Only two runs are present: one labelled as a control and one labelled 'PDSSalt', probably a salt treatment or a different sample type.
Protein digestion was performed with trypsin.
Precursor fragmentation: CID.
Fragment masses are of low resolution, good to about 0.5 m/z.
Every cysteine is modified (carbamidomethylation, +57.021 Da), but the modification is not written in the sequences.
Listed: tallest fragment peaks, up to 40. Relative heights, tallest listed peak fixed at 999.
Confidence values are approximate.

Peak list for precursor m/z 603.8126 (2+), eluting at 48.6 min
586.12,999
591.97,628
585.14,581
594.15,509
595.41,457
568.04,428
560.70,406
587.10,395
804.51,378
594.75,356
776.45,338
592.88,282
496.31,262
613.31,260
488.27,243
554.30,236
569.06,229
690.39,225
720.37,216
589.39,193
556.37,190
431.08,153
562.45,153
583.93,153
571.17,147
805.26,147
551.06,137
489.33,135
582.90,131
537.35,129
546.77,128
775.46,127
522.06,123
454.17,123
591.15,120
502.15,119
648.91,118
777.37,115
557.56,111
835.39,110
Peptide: GM[Oxidation]LLYGPPGTGK
Chance of being right: 0.90
Chemical formula: C54H87N13O16S
Monoisotopic mass: 1205.6114 Da
Mass error: -0.7 ppm
Matched intensity: 14%
Backbone bonds with an ion: 3 of 11
Precursor neutral mass: 1205.611 Da
Peak assignments: 556.37 (y6), 613.31 (y7), 776.45 (y8), 431.08 (b4), 594.75 (parent-H2O++), 777.37 (y8 isotope)